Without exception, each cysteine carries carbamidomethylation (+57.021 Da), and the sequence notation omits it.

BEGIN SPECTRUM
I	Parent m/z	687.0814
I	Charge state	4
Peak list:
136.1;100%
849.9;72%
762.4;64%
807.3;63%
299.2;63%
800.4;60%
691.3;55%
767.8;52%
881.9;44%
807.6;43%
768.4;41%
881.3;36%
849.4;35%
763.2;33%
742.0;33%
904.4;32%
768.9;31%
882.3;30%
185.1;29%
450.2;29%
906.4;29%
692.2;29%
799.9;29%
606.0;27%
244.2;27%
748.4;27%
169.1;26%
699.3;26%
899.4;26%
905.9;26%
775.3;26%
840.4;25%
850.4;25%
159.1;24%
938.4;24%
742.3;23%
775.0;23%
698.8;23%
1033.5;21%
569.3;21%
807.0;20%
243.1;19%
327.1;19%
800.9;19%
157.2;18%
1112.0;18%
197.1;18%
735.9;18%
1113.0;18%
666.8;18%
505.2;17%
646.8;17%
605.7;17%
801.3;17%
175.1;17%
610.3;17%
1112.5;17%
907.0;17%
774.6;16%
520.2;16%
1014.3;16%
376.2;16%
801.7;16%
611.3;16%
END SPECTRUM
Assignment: YYPVENQQRPTELIDHAWESNR
Confidence in the match: near certain, 99%
PTMs: none; Matched intensity: 39%; Cleavages seen: 12 of 21; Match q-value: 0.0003; From protein: Sulfatase-modifying factor enzyme-like domain-containing protein (Tery_3524, Q10YR1); Residues: 227-248; Species: Trichodesmium erythraeum; Measured neutral mass: 2744.296 Da
Assigned peaks:
m/z 175.1: y1
m/z 376.2: y3
m/z 505.2: y4
m/z 691.3: y5
m/z 762.4: y6
m/z 899.4: y7
m/z 450.2: y7++
m/z 1014.3: y8
m/z 735.9: y12++
m/z 698.8: y17+++
m/z 742.0: y18+++
m/z 775.0: y19+++
m/z 807.3: y20+++
m/z 327.1: b2
m/z 157.2: y1-H2O
m/z 748.4: b6-H2O
m/z 299.2: a2
m/z 1112.0: y18++ or b18-H2O++
m/z 136.1: Y immonium
m/z 159.1: W immonium
m/z 692.2: y5 13C
m/z 763.2: y6 13C

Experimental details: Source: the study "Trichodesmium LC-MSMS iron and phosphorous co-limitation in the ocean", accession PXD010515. The sample was sourced from Trichodesmium erythraeum IMS101. Sample details: strain: IMS101. Digestion: trypsin. MS instrument: Orbitrap Fusion. Expect fragment mass errors of up to 0.5 m/z.